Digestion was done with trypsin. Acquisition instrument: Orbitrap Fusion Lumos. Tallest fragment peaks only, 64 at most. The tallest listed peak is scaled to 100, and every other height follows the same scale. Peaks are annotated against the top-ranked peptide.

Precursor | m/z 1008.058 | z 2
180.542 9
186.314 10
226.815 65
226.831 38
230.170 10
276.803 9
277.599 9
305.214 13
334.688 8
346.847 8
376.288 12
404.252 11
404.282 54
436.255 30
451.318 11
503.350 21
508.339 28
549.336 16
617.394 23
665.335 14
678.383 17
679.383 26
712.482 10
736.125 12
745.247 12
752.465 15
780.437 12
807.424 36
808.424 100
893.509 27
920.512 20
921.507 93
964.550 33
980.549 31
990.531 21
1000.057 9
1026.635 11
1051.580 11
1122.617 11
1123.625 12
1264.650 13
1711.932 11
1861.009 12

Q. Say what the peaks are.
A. 451.318 y1, 508.339 y2, 752.465 y4, 964.550 y6, 1122.617 y8, 404.282 b1, 503.350 b2, 617.394 b3, 893.509 b5, 1051.580 b7, 376.288 a1, 305.214 cleaved tag, 1123.625 y8 M+1

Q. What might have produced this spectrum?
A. [TMTpro]-VVNFEGTPDMIGK[TMTpro]
Certainty: firm
Next best: none